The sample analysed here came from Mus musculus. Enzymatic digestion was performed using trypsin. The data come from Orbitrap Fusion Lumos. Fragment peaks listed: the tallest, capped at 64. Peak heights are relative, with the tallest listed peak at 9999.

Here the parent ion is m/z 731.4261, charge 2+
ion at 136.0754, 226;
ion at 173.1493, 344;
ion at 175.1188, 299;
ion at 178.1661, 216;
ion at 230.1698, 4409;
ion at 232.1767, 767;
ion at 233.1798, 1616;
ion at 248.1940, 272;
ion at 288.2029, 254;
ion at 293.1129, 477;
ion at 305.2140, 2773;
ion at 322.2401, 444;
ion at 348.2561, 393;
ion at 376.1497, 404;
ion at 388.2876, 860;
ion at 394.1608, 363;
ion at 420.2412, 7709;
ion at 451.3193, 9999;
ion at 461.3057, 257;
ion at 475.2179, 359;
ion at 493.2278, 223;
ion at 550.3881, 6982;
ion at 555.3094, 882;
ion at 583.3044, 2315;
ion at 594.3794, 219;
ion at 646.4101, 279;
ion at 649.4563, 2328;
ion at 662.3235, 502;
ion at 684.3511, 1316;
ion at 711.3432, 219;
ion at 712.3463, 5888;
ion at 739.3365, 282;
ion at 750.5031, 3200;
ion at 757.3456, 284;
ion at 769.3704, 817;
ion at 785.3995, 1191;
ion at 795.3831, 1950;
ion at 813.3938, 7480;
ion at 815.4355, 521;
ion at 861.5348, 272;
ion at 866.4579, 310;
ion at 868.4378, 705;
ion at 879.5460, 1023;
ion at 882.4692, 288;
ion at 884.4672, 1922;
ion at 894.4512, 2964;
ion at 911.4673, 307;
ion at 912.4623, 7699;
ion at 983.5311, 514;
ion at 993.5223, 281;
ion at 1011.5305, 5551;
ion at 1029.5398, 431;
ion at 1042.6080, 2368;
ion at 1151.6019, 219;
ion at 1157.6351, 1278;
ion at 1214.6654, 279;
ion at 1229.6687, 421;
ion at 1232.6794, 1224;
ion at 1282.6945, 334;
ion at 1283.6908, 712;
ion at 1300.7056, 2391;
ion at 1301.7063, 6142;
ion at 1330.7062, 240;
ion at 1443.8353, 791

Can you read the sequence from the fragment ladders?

Precursor (2+) at m/z 731.4261: neutral mass 1460.838 Da.

The y ladder begins at 19.018 (water plus a proton) and is read from the C-terminus:
y1 451.3193: +432.3015 = K(+304.21)
y2 550.3881: +99.0688 = V
y3 649.4563: +99.0682 = V
y4 750.5031: +101.0468 = T
y5 879.5460: +129.0429 = E
y6 1042.6080: +163.0620 = Y
Remainder from the last y ion to MH+: 419.24 = D with the terminal +304.21

b ladder (N-terminus first), start = proton (1.007):
b1 420.2412: +419.2339 = D with the terminal +304.21
b2 583.3044: +163.0632 = Y
b3 712.3463: +129.0419 = E
b4 813.3938: +101.0475 = T
b5 912.4623: +99.0685 = V
b6 1011.5305: +99.0682 = V
Subtracting water and the last b ion from MH+: 432.30 = K(+304.21)

Result: [TMTpro]-DYETVVK[TMTpro], 1460.837 Da (calculated).

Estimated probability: 0.99
Identified fragments: 451.32: y1, 550.39: y2, 649.46: y3, 750.50: y4, 879.55: y5, 1042.61: y6, 420.24: b1, 583.30: b2, 712.35: b3, 813.39: b4, 912.46: b5, 1011.53: b6, 861.53: y5-H2O, 795.38: b4-H2O, 894.45: b5-H2O, 993.52: b6-H2O, 555.31: a2, 684.35: a3, 785.40: a4, 884.47: a5, 983.53: a6, 293.11: int(YE), 376.15: int(YET-H2O), 394.16: int(YET), 493.23: int(YETV), 136.08: immonium Y, 305.21: tag ion